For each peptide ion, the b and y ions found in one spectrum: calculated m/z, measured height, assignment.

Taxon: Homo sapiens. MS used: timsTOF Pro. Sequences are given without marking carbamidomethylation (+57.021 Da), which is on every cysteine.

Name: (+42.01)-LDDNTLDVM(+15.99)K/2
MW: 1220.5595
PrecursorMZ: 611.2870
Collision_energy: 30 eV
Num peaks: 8
294.148 732 y2
500.199 534 b4
508.244 178 y4
601.246 856 b5
621.328 311 y5
714.330 331 b6
722.375 999 y6
928.426 262 b8

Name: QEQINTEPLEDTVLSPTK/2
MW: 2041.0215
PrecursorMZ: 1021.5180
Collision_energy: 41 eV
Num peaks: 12
345.213 805 y3
386.167 999 b3
432.245 619 y4
499.251 895 b4
545.329 440 y5
613.294 455 b5
714.342 515 b6
843.384 477 b7
940.437 350 b8
1199.652 253 y11
1429.742 164 y13
1543.785 67 y14

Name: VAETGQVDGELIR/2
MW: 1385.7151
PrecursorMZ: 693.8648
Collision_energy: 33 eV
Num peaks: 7
300.155 529 b3
401.203 447 b4
685.352 999 b7
986.527 395 y9
1087.574 656 y10
1216.617 500 y11
1287.654 373 y12

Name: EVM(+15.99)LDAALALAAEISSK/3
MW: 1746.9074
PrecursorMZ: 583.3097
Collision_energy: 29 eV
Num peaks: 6
321.177 999 y3
604.265 586 b5
634.341 337 y6
705.378 510 y7
746.339 413 b7
889.499 337 y9

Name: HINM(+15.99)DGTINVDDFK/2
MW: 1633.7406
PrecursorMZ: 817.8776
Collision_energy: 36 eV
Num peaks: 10
365.193 369 b3
409.208 855 y3
512.229 891 b4
623.304 387 y5
627.255 198 b5
737.346 603 y6
785.325 999 b7
898.409 594 b8
1008.500 279 y9
1384.605 630 y12

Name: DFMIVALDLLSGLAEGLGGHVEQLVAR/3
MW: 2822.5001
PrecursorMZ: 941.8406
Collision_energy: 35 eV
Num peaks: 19
263.103 562 b2
394.143 856 b3
507.227 568 b4
606.296 311 b5
677.333 532 b6
682.868 999 y13++
774.928 425 y15++
790.417 413 b7
803.439 443 y16++
846.955 490 y17++
903.497 927 y18++
905.444 490 b8
1017.553 867 y20++
1018.528 885 b9
1074.095 467 y21++
1109.613 299 y22++
1159.147 508 y23++
1215.689 353 y24++
1364.728 227 y13